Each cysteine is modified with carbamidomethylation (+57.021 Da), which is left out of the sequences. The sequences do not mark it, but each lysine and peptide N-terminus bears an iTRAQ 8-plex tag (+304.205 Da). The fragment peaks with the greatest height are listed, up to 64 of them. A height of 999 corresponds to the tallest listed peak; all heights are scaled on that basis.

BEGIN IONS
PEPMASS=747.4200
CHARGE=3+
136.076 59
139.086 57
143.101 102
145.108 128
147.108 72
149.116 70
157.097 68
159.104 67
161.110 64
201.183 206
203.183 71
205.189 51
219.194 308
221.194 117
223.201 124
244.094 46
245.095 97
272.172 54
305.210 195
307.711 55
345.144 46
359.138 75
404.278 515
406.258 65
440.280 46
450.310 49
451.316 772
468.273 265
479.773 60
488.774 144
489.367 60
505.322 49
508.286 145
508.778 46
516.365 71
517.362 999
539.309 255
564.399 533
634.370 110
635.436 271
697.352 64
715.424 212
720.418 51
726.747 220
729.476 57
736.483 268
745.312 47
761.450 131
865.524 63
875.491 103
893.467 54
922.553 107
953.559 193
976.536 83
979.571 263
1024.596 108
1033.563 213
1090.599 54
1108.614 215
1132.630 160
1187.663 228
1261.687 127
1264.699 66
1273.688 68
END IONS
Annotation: 451.316 y1 +K | 564.399 y2 +I | 635.436 y3 +A | 736.483 y4 +T | 865.524 y5 +E | 922.553 y6 +G | 979.571 y7 +G | 1108.614 y8 +E | 1264.699 y10 +GV | 404.278 b1 +V | 517.362 b2 +L | 761.450 b4 +PM[+15.9949] | 875.491 b5 +N | 976.536 b6 +T | 1033.563 b7 +G | 1132.630 b8 +V | 1090.599 y8-H2O | 489.367 a2 | 157.097 int. GV | 244.094 int. EGG | 245.095 int. PM[+15.9949] | 359.138 int. PM[+15.9949]N | 305.210 cleaved tag
Assignment: VLPM[+15.9949]NTGVEGGETAIK - 99%
Modified residues: oxidation on M4; Error: +1.7 ppm; Share of listed intensity explained: 55%; Bond coverage: 14 of 15; Source protein: Ornithine aminotransferase (PTTT1_LOCUS13713, A0A8J9X2E1); Position in protein: 134-149; Organism: Phaeodactylum tricornutum; Residues the ladder does not order: P3-M4

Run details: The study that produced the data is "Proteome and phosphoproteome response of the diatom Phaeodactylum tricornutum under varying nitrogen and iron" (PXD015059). Organism: Phaeodactylum tricornutum. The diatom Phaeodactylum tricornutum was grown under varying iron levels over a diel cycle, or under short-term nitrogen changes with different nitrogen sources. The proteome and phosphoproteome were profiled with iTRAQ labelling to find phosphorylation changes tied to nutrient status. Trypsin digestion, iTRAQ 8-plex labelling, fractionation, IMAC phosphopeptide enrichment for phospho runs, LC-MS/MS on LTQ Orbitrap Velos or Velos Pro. Experimental condition: material: cells. The digesting enzyme was trypsin. Source instrument: LTQ Orbitrap Velos.